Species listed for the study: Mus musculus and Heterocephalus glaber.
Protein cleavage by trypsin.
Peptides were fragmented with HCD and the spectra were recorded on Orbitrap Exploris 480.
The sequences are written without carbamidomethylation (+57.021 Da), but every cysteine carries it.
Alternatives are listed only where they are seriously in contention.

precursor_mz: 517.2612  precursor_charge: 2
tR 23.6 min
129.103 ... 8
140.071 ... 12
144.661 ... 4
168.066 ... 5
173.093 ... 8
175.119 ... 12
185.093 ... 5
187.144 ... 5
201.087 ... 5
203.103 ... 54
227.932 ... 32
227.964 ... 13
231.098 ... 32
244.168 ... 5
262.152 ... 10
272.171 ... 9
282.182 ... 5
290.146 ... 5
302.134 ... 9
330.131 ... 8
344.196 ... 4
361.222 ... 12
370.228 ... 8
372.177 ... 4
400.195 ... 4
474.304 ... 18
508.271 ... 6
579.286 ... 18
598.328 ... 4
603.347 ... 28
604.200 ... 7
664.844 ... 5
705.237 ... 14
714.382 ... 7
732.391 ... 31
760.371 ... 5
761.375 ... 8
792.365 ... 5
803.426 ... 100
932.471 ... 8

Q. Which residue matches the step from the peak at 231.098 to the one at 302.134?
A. Observed difference: 71.036. Matching residue: alanine (A). Residue mass: 71.037.

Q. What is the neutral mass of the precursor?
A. (m/z − 1.00728) × 2 = 1032.508 Da.

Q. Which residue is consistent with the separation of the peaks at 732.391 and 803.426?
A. The gap is 71.035, which matches alanine (A), residue mass 71.037.

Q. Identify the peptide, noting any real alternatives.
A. TEAEELVSR
Reliability: 0.99
Alternative assignments: none

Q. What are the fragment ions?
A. 173.093: int(EA-CO) | 175.119: y1 | 201.087: int(EA) | 203.103: a2 | 231.098: b2 | 262.152: y2 | 302.134: b3 | 330.131: int(EAE) | 344.196: y3-NH3 | 361.222: y3 | 372.177: int(EEL) | 474.304: y4 | 603.347: y5 | 714.382: y6-H2O | 732.391: y6 | 803.426: y7 | 932.471: y8